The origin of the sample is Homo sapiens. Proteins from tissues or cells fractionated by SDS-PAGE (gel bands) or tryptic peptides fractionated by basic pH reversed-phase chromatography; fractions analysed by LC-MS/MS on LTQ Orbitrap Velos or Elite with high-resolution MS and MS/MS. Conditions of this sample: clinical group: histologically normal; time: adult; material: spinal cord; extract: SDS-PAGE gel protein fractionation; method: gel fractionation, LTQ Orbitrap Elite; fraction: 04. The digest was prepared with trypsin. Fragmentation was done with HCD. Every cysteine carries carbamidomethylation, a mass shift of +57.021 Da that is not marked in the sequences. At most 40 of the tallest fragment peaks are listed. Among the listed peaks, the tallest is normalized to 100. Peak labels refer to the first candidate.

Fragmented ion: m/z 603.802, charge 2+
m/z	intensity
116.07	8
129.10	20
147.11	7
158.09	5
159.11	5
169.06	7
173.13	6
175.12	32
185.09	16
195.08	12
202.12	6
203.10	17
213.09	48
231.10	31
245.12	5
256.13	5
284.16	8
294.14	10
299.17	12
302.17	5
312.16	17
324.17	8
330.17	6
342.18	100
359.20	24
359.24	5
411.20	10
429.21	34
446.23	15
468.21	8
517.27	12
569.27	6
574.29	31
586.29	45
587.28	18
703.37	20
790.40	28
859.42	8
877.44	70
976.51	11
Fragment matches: y1 at 175.12, y3 at 359.20, y4 at 446.23, y5 at 517.27, y7 at 703.37, y8 at 790.40, y9 at 877.44, y10 at 976.51, b2 at 231.10, b3 at 330.17, y1-NH3 at 158.09, y2-NH3 at 245.12, y3-NH3 at 342.18, y4-NH3 at 429.21, y6-H2O at 586.29, y6-NH3 at 587.28, y6-NH3 2+ at 294.14, y9-H2O at 859.42, b2-H2O at 213.09, b3-H2O at 312.16, a1 at 116.07, a2 at 203.10, a3 at 302.17, int. SP at 185.09, int. ASP at 256.13
ID: [+42.0106]-TSVSSVSASPSR (99%)
Mods: acetylation on the N-terminus | Theoretical neutral mass: 1205.5888 Da | Cleavages seen: 8 of 11 | Source protein: Neurofilament heavy polypeptide (NEFH, P12036) | Protein positions: 53-64 | Observed mass: 1205.589 Da